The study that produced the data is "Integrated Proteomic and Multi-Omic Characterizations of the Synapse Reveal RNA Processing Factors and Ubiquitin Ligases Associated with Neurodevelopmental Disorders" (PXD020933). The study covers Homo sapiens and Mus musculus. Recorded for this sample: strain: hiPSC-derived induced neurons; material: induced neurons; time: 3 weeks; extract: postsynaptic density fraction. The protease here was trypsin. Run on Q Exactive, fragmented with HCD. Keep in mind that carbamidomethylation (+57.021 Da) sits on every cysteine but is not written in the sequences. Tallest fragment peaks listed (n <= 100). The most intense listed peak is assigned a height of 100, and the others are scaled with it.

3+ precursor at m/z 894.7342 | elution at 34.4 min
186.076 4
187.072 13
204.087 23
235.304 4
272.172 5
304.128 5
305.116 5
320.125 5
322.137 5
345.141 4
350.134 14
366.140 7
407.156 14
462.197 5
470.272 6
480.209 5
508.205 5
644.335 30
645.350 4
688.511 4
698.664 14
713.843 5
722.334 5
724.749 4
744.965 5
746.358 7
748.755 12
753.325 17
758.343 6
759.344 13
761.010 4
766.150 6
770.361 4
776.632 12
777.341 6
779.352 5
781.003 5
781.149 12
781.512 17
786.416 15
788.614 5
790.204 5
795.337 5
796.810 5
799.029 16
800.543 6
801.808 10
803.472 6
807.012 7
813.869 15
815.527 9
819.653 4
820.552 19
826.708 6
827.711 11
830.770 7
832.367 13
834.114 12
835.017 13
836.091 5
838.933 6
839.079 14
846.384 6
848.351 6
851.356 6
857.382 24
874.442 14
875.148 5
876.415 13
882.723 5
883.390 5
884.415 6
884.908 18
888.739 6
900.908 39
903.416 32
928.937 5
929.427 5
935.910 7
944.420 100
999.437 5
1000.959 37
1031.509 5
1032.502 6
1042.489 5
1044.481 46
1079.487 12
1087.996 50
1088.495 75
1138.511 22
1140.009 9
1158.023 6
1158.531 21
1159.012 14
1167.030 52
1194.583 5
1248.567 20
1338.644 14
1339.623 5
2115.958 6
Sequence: DAYGTSSLSSSSNSGSYKGSDSSPTPR [0.99]
Error: +4.4 ppm | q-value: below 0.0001 | Organism: Homo sapiens | Measured neutral mass: 2681.181 Da | Residues whose order the peaks leave open: D1-A2, N13-S14, G15-S16, S20-D21, P24-T25, P26-R27
Peak identities: 944.420 y19++, 1088.495 y22++ isotope, 1167.030 y24++, 1087.996 y22++, 1044.481 y21++, 900.908 y18++, 1000.959 y20++, 903.416 y9+, 644.335 y6+, 857.382 y17++, 1138.511 y23++, 1158.531 y24-NH3++, 1248.567 y25++, 813.869 y16++, 350.134 b3+, 1338.644 y13+, 407.156 b4+, 187.072 b2+, 1079.487 y22-NH3++, 935.910 y19-NH3++, 1158.023 y24-H2O++, 470.272 y4+, 846.384 y8+, 777.341 b8-H2O+, 888.739 parent-H2O+++, 1031.509 y10+, 1194.583 y11+, 272.172 y2+, 508.205 b5+, 322.137 a3+, 480.209 a5+, 770.361 y15++